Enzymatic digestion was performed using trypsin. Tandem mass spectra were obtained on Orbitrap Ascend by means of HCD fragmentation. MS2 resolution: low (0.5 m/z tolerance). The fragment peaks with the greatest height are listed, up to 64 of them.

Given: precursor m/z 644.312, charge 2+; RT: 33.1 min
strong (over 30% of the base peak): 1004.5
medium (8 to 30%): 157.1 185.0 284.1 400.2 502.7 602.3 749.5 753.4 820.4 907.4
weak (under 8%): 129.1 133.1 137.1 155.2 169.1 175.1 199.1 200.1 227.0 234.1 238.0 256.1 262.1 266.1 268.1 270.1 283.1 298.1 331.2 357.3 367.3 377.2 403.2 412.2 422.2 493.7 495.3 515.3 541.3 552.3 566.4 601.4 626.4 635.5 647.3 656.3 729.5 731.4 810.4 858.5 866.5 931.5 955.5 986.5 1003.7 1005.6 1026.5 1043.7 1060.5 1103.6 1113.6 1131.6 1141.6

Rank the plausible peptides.
SPVPSAFSDQSR[Label:13C(6)15N(4)]
Confidence: 0.99
Alternatives: none

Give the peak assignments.
400.2 y3 +QSR[Label:13C(6)15N(4)], 515.3 y4 +D, 602.3 y5 +S, 749.5 y6 +F, 820.4 y7 +A, 907.4 y8 +S, 1004.5 y9 +P, 502.7 y9++, 284.1 b3 +SPV, 731.4 y6-H2O, 986.5 y9-H2O, 157.1 a2, 256.1 a3, 185.0 y1 or b2, 635.5 precursor-H2O++, 1005.6 y9 isotope

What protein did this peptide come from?
Serine/arginine repetitive matrix protein 2 (SRRM2, Q9UQ35), residues 2449 to 2460.

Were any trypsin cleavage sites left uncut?
No.

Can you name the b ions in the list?
b3.